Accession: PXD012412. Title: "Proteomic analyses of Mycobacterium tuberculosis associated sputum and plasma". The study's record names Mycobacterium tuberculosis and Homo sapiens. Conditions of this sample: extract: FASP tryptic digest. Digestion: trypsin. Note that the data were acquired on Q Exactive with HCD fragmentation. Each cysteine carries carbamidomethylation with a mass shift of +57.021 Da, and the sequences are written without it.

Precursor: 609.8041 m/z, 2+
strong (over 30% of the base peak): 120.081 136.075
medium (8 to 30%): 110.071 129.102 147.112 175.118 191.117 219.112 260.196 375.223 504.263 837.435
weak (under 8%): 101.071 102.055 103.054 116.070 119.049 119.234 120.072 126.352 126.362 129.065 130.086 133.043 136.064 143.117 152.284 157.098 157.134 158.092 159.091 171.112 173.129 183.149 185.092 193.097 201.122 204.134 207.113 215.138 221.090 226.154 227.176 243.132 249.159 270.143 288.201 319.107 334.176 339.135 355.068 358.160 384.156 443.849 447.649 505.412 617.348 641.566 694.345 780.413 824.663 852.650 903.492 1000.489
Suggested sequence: FAYGYIEDLK
Confidence: secure, 99%
Alternatives: none in contention
PTMs: none
Elemental formula: C59H83N11O17
Precursor error: -2.6 ppm
Cleavages seen: 8 of 9
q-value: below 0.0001
From protein: Leukocyte elastase inhibitor (SERPINB1, P30740)
Location: 204-213
Protein's organism: Homo sapiens
Order not fixed by the main ion series: F1-A2
Fragment annotation: imm. E at 102.055; imm. F at 120.081; y1-H2O at 129.102; y1-NH3 at 130.086; imm. Y at 136.075; y1 at 147.112; a2 at 191.117; int YG-CO at 193.097; int IE-CO at 215.138; b2 at 219.112; int YG at 221.090; int IE at 243.132; y2 at 260.196; int GYI at 334.176; int IED at 358.160; y3 at 375.223; int YGY at 384.156; y4 at 504.263; y5 at 617.348; y6 at 780.413; y7 at 837.435; y8 at 1000.489